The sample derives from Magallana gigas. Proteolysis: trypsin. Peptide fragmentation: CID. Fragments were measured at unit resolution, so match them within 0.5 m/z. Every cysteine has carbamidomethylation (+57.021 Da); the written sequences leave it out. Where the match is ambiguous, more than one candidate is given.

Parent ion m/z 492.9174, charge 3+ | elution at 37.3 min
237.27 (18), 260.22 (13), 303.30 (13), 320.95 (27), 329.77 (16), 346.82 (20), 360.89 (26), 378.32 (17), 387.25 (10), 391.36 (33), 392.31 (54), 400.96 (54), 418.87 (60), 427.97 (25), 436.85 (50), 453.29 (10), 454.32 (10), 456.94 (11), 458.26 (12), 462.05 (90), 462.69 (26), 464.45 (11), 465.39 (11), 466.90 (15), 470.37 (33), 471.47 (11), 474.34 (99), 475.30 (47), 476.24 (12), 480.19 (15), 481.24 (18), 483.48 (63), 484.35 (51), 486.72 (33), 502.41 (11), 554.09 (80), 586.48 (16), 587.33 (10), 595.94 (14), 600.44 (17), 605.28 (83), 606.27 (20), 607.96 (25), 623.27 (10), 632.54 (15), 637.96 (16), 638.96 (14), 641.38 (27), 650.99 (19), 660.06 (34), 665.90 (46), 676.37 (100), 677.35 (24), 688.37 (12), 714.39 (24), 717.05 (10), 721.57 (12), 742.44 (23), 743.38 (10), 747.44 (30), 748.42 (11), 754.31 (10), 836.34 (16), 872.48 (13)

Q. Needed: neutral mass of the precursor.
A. Multiplying (m/z − 1.00728) by 3 gives a neutral mass of 1475.730 Da.

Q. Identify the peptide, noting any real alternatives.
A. SAKPVASCAMPVMK - 0.99

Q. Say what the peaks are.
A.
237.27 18 ?
260.22 13 ?
303.30 13 ?
320.95 27 ?
329.77 16 ?
346.82 20 ?
360.89 26 ?
378.32 17 ?
387.25 10 ?
391.36 33 ?
392.31 54 ?
400.96 54 ?
418.87 60 y(7)++
427.97 25 ?
436.85 50 b(9)++
453.29 10 ?
454.32 10 ?
456.94 11 ?
458.26 12 ?
462.05 90 y(8)++
462.69 26 ?
464.45 11 ?
465.39 11 ?
466.90 15 ?
470.37 33 ?
471.47 11 ?
474.34 99 y(4)+
475.30 47 ?
476.24 12 ?
480.19 15 ?
481.24 18 ?
483.48 63 b(5)+
484.35 51 ?
486.72 33 ?
502.41 11 b(10)++
554.09 80 ?
586.48 16 ?
587.33 10 ?
595.94 14 y(11)++
600.44 17 b(12)++
605.28 83 y(5)+
606.27 20 y(5)+ iso1
607.96 25 ?
623.27 10 ?
632.54 15 ?
637.96 16 ?
638.96 14 ?
641.38 27 b(7)+
650.99 19 ?
660.06 34 y(12)++
665.90 46 b(13)++
676.37 100 y(6)+
677.35 24 y(6)+ iso1
688.37 12 ?
714.39 24 ?
717.05 10 ?
721.57 12 ?
742.44 23 ?
743.38 10 ?
747.44 30 ?
748.42 11 ?
754.31 10 ?
836.34 16 y(7)+
872.48 13 b(9)+

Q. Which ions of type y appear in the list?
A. y4, y5, y6, y7, y8, y11 and y12.

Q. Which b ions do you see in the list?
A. b5, b7, b9, b10, b12 and b13.

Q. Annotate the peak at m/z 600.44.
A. The peak at m/z 600.44 is b(12)++: the first 12 residues (SAKPVASCAMPV), charge 2+.

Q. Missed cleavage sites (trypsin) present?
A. None were missed.